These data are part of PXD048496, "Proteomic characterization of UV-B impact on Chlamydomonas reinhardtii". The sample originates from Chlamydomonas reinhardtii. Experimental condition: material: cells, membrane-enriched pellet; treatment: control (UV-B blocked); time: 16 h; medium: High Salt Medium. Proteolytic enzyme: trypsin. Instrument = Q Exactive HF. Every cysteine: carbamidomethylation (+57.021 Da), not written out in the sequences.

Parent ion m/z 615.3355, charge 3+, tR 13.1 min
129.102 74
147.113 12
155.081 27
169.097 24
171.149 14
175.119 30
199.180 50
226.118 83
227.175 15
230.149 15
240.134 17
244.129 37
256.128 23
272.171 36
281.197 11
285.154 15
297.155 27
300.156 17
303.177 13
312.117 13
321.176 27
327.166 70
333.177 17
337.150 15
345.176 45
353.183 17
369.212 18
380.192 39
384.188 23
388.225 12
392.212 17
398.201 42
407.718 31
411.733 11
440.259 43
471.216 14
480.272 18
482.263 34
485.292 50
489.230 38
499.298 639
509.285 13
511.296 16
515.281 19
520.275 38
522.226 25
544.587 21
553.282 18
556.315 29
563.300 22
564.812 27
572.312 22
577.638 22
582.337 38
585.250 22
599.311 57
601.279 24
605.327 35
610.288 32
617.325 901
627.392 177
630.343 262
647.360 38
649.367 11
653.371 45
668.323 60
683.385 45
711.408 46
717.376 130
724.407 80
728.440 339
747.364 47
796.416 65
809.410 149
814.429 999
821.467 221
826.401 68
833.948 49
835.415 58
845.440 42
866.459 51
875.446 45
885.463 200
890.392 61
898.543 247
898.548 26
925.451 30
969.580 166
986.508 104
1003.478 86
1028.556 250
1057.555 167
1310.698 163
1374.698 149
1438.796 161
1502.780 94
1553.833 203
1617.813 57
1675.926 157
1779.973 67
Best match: ILDKM(ox)EEAGLTKPVQR (confidence 99%)
Modified residues: oxidation on M5
Precursor error: -1.4 ppm
Intensity explained: 43%
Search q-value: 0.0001
Protein: ABC transporter domain-containing protein (CHLRE_11g467781v5, A0A2K3D802)
Protein positions: 344-359
Taxon: Chlamydomonas reinhardtii
Peaks accounted for: {"y1": 175.119, "y2": 303.177, "y4": 499.298, "y5": 627.392, "y6": 728.440, "y8": 898.548, "y9": 969.580, "y9²⁺": 485.292, "y12": 1374.698, "y13": 1502.780, "y14": 1617.813, "y14²⁺": 809.410, "y15³⁺": 577.638, "b2": 227.175, "b5": 617.325, "b9": 1003.478, "y4-NH3": 482.263, "y6-NH3": 711.408, "y11-H2O²⁺": 605.327, "y12-CH4SO": 1310.698, "y13-CH4SO": 1438.796, "y14-CH4SO": 1553.833, "b5-H2O": 599.311, "a2": 199.180}